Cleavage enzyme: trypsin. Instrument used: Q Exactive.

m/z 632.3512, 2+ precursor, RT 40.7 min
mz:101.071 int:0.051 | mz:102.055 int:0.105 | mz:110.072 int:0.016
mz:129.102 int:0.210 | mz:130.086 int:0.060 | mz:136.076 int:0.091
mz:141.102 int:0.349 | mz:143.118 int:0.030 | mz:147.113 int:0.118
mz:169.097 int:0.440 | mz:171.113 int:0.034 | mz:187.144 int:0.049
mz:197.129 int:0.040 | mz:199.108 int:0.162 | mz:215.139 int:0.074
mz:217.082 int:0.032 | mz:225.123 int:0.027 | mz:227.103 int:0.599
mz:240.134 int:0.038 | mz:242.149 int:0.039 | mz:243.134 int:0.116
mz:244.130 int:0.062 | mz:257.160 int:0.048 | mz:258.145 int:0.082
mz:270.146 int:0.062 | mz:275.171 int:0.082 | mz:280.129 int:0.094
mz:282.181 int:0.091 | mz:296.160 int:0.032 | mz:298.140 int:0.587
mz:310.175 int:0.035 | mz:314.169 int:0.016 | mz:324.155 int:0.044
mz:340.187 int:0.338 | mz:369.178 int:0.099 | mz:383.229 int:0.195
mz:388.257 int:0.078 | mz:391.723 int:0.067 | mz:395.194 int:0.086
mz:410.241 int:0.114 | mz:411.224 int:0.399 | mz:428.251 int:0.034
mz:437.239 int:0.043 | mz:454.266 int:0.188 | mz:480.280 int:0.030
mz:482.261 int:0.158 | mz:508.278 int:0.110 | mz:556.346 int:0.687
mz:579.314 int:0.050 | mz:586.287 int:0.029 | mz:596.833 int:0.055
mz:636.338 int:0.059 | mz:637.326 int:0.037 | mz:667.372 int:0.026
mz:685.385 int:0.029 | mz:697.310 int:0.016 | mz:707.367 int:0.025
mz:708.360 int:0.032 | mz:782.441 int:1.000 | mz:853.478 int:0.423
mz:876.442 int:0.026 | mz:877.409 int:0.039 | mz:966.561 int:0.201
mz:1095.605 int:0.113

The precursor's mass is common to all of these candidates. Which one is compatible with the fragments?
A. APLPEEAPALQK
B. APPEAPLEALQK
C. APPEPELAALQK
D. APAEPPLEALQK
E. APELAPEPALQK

APELAPEPALQK, listed as E.

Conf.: near certain, 99%
Assigned peaks:
Q immonium 101.071
E immonium 102.055
y1-18 129.102
y1-17 130.086
a2 141.102
y1 147.113
b2 169.097
PE-28 internal 199.108
EL-28 internal 215.139
EL-18 internal 225.123
PE internal 227.103
LQ internal 242.149
EL internal 243.134
y2-18 257.160
y2-17 258.145
a3 270.146
y2 275.171
b3-18 280.129
LAP internal 282.181
ELA-18 internal 296.160
b3 298.140
ELA internal 314.169
PEP internal 324.155
PEL internal 340.187
a4 383.229
y3 388.257
y7^2 391.723
APEP internal 395.194
PALQ internal 410.241
b4 411.224
a5 454.266
b5 482.261
PELAP internal 508.278
y5 556.346
b6 579.314
y11^2 596.833
PEPALQ internal 636.338
y6-18 667.372
y6 685.385
b7 708.360
y7 782.441
y8 853.478
b9 876.442
y9 966.561
y10 1095.605